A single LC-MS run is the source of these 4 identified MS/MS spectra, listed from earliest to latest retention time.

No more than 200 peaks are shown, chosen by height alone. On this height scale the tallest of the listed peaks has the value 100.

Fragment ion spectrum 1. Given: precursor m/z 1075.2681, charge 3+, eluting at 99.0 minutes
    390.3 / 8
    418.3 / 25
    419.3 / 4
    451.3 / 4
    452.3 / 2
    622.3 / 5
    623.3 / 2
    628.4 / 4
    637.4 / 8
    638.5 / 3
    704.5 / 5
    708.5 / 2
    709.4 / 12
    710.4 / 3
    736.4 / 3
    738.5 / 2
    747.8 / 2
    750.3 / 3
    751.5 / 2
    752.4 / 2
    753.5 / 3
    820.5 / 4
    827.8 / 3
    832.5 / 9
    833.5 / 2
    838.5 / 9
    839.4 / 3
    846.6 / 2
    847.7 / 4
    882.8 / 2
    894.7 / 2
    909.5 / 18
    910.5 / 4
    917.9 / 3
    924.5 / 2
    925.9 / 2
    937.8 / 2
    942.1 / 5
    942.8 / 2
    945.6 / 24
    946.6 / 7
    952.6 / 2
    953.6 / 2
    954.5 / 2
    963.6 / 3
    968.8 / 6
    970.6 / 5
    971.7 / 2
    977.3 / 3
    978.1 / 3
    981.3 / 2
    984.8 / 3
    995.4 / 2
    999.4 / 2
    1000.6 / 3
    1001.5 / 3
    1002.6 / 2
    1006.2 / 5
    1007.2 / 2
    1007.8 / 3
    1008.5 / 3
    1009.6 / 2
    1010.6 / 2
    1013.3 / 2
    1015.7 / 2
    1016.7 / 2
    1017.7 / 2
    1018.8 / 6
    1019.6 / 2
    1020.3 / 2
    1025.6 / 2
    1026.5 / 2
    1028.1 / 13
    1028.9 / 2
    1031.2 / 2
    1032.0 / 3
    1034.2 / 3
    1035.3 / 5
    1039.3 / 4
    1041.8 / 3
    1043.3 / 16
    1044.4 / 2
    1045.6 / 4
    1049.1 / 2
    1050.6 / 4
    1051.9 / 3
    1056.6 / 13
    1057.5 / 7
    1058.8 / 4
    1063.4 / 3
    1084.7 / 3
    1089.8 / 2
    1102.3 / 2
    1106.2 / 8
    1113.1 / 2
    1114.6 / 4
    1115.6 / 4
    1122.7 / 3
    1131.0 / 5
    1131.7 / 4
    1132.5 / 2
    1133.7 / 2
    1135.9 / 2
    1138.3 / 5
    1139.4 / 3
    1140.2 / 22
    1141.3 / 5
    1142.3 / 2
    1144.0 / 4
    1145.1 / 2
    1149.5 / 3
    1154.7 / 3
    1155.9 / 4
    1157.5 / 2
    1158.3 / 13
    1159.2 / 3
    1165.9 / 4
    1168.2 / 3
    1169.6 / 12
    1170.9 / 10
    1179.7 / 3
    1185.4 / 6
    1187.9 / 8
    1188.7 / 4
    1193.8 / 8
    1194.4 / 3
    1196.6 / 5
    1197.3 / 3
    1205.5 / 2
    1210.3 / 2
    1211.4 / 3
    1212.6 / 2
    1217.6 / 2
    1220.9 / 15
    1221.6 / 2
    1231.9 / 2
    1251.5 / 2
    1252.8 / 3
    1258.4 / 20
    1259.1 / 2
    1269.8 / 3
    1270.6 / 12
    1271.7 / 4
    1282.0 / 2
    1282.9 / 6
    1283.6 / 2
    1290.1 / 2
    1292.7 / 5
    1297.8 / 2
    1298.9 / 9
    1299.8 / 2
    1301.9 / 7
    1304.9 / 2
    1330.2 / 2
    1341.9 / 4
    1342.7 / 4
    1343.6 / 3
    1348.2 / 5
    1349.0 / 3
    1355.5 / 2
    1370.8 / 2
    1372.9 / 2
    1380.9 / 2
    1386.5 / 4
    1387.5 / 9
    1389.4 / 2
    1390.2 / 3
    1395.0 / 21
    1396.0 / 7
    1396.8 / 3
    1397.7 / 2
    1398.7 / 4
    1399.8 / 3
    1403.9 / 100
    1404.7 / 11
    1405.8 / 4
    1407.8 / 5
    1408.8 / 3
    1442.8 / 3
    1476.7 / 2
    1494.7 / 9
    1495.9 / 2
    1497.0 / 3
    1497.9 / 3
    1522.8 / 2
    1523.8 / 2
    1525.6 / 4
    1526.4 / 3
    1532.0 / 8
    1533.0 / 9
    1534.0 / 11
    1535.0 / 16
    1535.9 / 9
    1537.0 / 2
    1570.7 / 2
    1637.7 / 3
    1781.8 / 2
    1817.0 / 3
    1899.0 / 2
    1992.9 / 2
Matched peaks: 451.3 y1 +K[TMTpro], 622.3 y3 +GN, 709.4 y4 +S, 838.5 y5 +E, 909.5 y6 +A, 1056.6 y7 +F, 1169.6 y8 +L, 1407.8 y10 +HT, 1494.7 y11 +S, 1140.2 y19^2, 1298.9 y22^2 +GFI, 1403.9 y24^2 +PI, 418.3 b1 +[TMTpro]-I, 628.4 b3 +PI, 832.5 b5 +GF, 945.6 b6 +I, 1341.9 b10, 1442.8 b11 +T, 1817.0 b15, 1028.1 b17^2 +HT, 1158.3 b19^2 +LF, 1193.8 b20^2 +A, 1258.4 b21^2 +E, 1387.5 b24^2 +SGN, 820.5 y5-18, 1476.7 y11-18, 1395.0 y24-18^2, 390.3 a1, 1270.6 y9 or y21^2, 419.3 b1 iso1, 623.3 y3 iso1, 710.4 y4 iso1, 833.5 b5 iso1, 839.4 y5 iso1, 910.5 y6 iso1, 946.6 b6 iso1, 1057.5 y7 iso1, 1342.7 b10 iso1, 1408.8 y10 iso1, 1495.9 y11 iso1
Sequences that fit:
1. [TMTpro]-IPIGFIPLGETSSLSHTLFAESGNK[TMTpro] [99%]
Formula: C135[13C]14H237N31[15N]4O43; Cleavages seen: 15 of 24

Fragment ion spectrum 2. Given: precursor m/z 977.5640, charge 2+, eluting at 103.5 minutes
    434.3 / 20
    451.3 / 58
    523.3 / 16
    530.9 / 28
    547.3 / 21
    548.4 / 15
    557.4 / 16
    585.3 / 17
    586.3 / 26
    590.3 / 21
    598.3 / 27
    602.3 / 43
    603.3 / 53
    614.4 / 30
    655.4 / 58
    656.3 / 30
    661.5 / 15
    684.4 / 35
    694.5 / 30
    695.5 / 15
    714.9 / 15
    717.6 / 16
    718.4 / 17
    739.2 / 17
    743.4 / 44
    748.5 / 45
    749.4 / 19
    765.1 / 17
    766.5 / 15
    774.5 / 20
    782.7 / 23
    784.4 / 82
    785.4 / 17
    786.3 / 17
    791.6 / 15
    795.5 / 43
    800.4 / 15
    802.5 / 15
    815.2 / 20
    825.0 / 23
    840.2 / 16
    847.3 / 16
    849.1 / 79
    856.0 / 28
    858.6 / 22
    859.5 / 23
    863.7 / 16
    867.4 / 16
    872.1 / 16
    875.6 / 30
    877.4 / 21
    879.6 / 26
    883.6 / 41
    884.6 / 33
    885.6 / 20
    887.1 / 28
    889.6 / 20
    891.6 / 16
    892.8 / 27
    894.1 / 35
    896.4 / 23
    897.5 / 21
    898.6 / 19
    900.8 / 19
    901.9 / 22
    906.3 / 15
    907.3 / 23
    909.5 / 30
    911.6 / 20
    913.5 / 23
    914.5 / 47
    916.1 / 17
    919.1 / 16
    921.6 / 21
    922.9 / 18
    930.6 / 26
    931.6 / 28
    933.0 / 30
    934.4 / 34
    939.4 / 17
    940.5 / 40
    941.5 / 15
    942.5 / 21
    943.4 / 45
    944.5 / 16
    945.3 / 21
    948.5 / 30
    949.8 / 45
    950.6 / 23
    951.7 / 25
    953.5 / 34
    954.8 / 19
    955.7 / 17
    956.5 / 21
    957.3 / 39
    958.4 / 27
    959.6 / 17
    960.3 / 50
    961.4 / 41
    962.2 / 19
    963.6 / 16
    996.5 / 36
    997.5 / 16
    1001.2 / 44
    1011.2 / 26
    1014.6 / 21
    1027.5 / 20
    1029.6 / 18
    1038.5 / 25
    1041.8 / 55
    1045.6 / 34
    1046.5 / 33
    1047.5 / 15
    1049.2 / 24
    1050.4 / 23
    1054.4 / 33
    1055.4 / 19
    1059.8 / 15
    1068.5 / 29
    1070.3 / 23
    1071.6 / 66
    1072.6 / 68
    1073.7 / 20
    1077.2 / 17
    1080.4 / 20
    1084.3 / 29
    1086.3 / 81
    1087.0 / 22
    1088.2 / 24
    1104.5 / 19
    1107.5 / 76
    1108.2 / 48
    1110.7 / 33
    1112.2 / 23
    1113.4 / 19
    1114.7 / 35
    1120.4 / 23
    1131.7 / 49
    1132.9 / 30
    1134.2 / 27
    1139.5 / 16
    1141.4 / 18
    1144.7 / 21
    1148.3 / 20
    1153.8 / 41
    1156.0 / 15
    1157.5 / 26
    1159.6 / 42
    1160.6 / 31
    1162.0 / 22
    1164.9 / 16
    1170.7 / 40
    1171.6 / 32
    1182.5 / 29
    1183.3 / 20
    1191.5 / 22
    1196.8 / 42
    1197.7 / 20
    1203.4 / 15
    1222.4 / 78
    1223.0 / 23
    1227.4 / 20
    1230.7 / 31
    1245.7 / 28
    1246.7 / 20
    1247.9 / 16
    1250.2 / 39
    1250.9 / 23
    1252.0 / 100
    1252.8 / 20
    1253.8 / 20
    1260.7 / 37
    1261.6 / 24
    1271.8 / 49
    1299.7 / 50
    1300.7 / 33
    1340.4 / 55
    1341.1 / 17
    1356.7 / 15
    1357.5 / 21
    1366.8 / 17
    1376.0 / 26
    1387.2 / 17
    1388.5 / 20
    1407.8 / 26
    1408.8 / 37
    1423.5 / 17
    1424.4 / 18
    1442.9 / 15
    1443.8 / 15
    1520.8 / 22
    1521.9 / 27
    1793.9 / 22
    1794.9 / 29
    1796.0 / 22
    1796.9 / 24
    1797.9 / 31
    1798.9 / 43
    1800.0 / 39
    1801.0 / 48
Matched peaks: 451.3 y1 +K[TMTpro], 598.3 y2 +F, 655.4 y3 +G, 784.4 y4 +E, 883.6 y5 +V, 996.5 y6 +L, 1159.6 y7 +Y, 1260.7 y8 +T, 1407.8 y9 +F, 1520.8 y10 +I, 547.3 b2 +[TMTpro]-EI, 694.5 b3 +F, 795.5 b4 +T, 1071.6 b6 +YL, 1170.7 b7 +V, 1299.7 b8 +E, 1356.7 b9 +G, 766.5 y4-18, 940.5 b5-18, 434.3 b1 or y1-17, 656.3 y3 iso1, 695.5 b3 iso1, 785.4 y4 iso1, 941.5 b5-18 iso1, 997.5 y6 iso1, 1160.6 y7 iso1, 1171.6 b7 iso1, 1261.6 y8 iso1, 1300.7 b8 iso1
Sequences that fit:
1. [TMTpro]-EIFTYLVEGFK[TMTpro] [90%]
Formula: C82[13C]14H146N14[15N]4O24; Cleavages seen: 10 of 10

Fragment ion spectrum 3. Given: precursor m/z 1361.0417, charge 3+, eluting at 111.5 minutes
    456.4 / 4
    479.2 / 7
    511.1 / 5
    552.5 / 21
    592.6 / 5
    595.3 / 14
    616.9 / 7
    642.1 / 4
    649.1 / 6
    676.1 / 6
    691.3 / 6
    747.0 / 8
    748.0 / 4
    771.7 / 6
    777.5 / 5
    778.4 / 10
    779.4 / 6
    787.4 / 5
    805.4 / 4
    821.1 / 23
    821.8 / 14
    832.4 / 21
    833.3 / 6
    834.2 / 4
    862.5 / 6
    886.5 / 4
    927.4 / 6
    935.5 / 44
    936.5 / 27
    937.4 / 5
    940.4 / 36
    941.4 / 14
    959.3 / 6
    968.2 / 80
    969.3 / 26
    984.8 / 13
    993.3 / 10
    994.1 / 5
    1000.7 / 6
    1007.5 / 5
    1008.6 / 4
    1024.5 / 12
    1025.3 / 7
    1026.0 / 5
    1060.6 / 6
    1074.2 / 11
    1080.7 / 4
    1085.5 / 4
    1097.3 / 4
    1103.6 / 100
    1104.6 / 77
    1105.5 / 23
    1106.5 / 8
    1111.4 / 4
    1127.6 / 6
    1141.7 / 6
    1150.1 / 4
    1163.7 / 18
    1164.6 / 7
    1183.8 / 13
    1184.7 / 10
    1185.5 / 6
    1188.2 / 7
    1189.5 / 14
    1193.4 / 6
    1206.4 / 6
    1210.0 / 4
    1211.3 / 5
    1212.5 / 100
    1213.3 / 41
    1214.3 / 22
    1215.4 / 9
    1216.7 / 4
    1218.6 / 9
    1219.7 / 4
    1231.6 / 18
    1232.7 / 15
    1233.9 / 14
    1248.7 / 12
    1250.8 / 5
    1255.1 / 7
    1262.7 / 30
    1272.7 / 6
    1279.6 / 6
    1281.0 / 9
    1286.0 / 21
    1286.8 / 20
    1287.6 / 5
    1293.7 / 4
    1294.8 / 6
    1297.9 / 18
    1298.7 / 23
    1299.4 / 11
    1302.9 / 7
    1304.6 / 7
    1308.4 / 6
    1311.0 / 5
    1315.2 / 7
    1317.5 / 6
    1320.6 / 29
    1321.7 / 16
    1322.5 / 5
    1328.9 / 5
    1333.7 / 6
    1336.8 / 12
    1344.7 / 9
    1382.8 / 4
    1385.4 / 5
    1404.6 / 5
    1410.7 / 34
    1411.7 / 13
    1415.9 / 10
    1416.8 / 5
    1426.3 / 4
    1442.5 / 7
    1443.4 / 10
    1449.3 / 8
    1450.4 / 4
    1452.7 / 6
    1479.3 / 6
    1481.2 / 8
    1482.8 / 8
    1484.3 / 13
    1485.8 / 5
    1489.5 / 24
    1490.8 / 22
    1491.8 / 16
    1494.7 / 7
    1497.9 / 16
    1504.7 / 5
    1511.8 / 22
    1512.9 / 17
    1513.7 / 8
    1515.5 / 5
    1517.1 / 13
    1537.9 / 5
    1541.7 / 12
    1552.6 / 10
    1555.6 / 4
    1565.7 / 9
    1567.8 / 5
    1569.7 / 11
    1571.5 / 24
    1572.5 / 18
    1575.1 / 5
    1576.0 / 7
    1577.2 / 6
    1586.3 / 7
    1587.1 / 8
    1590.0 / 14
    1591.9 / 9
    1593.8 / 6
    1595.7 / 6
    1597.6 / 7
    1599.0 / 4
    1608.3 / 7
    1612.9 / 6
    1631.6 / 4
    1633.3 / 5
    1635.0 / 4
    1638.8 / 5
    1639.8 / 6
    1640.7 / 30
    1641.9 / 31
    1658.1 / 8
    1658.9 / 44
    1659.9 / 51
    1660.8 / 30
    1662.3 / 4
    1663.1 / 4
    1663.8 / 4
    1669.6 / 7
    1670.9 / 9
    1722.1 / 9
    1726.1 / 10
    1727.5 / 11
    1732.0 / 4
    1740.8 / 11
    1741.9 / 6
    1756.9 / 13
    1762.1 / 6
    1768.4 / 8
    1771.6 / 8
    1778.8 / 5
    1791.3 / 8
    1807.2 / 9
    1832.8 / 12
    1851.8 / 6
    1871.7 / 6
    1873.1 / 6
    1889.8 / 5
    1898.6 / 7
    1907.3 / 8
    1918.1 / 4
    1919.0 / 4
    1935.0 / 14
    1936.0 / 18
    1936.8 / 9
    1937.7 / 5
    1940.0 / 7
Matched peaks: 595.3 y3 +SGK[TMTpro], 935.5 y6 +PQD, 1103.6 y8 +PA, 552.5 y8^2, 1231.6 y9 +Q, 1344.7 y10 +L, 1491.8 y11 +M[Oxidation], 1935.0 y15, 968.2 y15^2, 1024.5 y16^2 +L, 1163.7 y18^2 +DY, 1212.5 y19^2 +P, 1449.3 y23^2, 1571.5 y25^2 +PF, 777.5 b5, 940.4 b6 +Y, 1410.7 b10, 1511.8 b11 +T, 1658.9 b12 +F, 1074.2 b16^2, 1085.5 y8-18, 1659.9 y13-18, 936.5 y6 iso1, 941.4 b6 iso1, 1104.6 y8 iso1, 1232.7 y9 iso1, 1411.7 b10 iso1, 1512.9 b11 iso1, 1660.8 y13-18 iso1, 1936.0 y15 iso1
Sequences that fit:
1. [TMTpro]-LGSNTYPFLLTFPDYLPC[Carbamidomethyl]SVM[Oxidation]LQPAPQDSGK[TMTpro] [99%]
Formula: C174[13C]14H288N38[15N]4O54S2; Cleavages seen: 15 of 30

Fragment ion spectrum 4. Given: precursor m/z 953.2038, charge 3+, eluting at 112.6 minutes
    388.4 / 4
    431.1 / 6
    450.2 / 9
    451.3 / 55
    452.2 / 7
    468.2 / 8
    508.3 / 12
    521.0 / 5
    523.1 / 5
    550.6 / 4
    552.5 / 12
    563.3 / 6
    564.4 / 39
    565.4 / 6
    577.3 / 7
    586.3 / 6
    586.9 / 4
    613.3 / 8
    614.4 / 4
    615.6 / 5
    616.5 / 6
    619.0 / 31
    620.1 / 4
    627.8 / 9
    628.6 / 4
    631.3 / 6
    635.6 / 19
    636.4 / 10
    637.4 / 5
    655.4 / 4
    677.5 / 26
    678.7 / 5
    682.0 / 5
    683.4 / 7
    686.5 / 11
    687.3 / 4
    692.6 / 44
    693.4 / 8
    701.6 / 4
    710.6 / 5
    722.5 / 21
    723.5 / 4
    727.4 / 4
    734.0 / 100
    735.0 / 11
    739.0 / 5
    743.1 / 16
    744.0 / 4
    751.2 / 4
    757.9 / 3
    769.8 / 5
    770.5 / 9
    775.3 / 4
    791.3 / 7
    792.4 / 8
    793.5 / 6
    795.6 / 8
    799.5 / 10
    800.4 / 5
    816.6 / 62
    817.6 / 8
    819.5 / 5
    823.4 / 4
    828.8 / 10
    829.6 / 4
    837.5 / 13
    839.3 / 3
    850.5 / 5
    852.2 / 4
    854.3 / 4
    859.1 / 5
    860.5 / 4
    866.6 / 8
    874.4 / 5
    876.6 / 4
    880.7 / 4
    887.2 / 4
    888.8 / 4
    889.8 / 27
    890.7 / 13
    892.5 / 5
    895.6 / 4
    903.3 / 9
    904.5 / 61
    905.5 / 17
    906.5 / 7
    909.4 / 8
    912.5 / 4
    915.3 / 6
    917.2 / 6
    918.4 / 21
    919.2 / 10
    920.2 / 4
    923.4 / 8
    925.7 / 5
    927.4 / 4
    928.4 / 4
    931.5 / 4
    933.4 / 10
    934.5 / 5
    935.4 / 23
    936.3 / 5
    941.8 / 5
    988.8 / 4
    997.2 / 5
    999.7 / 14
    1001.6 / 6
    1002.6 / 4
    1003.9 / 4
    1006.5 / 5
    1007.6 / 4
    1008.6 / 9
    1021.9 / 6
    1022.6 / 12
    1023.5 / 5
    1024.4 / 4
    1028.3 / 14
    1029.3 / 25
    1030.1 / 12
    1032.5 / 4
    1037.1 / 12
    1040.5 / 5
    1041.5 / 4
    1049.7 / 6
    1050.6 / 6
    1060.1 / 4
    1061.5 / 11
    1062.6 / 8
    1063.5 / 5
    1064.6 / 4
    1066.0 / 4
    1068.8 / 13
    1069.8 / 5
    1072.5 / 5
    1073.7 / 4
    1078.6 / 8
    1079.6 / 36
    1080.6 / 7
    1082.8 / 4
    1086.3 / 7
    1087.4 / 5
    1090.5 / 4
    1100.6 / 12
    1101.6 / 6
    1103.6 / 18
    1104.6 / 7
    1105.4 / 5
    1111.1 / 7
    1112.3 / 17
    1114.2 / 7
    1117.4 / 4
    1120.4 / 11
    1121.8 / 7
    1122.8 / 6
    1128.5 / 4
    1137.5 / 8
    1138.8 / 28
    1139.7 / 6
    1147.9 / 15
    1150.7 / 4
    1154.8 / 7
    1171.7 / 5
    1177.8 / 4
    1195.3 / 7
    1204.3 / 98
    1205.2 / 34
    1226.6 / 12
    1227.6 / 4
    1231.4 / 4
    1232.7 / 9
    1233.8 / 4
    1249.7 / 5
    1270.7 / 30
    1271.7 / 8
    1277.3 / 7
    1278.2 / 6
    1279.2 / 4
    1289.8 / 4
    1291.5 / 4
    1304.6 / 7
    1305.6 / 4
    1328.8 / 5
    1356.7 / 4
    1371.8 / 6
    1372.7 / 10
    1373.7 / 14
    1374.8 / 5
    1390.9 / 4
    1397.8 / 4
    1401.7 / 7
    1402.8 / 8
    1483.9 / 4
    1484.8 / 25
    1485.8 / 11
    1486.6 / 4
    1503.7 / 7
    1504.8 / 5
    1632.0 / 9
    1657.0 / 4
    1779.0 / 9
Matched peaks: 451.3 y1 +K[TMTpro], 564.4 y2 +L, 722.5 y4 +SA, 837.5 y5 +D, 1022.6 y7 +AN, 1079.6 y8 +G, 1226.6 y9 +F, 1373.7 y10 +F, 563.3 b3 +[TMTpro]-GNS, 791.3 b5 +LD, 904.5 b6 +I, 1001.6 b7 +P, 1100.6 b8 +V, 1171.7 b9 +A, 1270.7 b10 +V, 1371.8 b11 +T, 686.5 b11^2, 1484.8 b12 +I, 743.1 b12^2, 1632.0 b13 +F, 816.6 b13^2, 1779.0 b14 +F, 889.8 b14^2, 918.4 b15^2 +G, 1068.8 b18^2 +AND, 1112.3 b19^2 +S, 1204.3 b21^2 +AL, 1061.5 y8-18, 677.5 b11-18^2, 734.0 b12-18^2, 1138.8 b20-18^2, 1147.9 b20^2 or y19^2, 452.2 y1 iso1, 565.4 y2 iso1, 723.5 y4 iso1, 905.5 b6 iso1, 1002.6 b7 iso1, 1023.5 y7 iso1, 1080.6 y8 iso1, 1101.6 b8 iso1, 1227.6 y9 iso1, 1271.7 b10 iso1, 1374.8 y10 iso1, 1485.8 b12 iso1
Sequences that fit:
1. [TMTpro]-GNSLDIPVAVTIFFGANDSALK[TMTpro] [99%]
Formula: C118[13C]14H211N27[15N]4O38; Cleavages seen: 17 of 21

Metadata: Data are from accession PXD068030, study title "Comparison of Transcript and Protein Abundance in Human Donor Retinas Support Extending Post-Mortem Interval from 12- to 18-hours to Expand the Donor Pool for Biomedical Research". Organism(s): Homo sapiens. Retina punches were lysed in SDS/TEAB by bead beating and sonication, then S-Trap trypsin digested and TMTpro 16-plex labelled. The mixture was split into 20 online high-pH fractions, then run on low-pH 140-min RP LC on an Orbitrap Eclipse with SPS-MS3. Experimental condition: material: retina (macular punch inferior to fovea); mixed in multiplex: post-mortem interval 12 h and 18 h, 7 donors; fraction: high pH fraction 35% acetonitrile. Proteolytic enzyme: trypsin. The peptide ions were fragmented by CID; the mass spectrometer was Orbitrap Eclipse. Low-resolution MS/MS; allow 0.5 m/z on fragment masses.